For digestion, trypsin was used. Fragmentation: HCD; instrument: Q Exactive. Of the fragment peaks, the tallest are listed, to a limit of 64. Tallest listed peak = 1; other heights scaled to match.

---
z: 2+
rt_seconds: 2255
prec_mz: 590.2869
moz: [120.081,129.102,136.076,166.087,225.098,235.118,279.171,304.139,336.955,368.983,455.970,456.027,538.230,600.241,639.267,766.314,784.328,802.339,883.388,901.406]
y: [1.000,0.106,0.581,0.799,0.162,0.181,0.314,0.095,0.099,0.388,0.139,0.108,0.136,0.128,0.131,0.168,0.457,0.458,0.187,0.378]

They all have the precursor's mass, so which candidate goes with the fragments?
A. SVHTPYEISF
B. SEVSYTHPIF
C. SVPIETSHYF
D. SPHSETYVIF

Option: D; peptide: SPHSETYVIF.

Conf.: secure
Annotation: 166.087 y1; 279.171 y2; 538.230 b5; 802.339 b7; 901.406 b8; 304.139 b3-18; 784.328 b7-18; 883.388 b8-18; 225.098 internal HS; 235.118 internal PH; 120.081 F immonium; 136.076 Y immonium